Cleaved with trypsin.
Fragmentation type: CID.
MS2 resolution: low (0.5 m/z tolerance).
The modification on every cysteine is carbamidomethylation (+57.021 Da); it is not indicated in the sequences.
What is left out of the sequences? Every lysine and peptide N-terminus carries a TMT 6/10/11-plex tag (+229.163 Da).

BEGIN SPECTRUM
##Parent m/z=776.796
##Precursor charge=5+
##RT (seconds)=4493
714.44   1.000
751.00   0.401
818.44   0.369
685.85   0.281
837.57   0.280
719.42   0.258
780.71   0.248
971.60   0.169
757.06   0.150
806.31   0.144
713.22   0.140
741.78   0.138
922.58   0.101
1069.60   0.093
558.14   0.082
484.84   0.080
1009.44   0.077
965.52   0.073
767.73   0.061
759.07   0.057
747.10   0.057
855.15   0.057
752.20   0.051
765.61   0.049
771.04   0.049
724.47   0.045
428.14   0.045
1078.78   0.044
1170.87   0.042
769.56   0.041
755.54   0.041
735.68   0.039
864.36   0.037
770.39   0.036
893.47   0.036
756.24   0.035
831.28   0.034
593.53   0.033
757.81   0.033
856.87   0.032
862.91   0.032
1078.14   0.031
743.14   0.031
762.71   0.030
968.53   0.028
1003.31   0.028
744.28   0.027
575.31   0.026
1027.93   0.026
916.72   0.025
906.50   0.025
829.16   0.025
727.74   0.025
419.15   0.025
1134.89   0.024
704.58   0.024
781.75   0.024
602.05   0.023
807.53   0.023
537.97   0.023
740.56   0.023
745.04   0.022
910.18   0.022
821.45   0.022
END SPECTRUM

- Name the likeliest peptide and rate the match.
  DVNPSILFSSQQEHQDTLALGGQAPADLPPDHPR - confident

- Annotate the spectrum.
  685.85 y13^2 | 806.31 y16^2 | 862.91 y17^2 | 922.58 y26^3 | 968.53 b7 | 837.57 b6-H2O | 1069.60 b17-H2O^2 | 558.14 b3 or y10^2 | 714.44 y14^2 or a5

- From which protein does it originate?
  Auxilin (Dnajc6, Q80TZ3), residues 410 to 443.

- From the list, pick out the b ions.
  b7.

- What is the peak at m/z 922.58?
  m/z 922.58: y26^3, the last 26 residues (SSQQEHQDTLALGGQAPADLPPDHPR), charge 3+.

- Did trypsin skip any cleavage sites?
  No missed cleavages.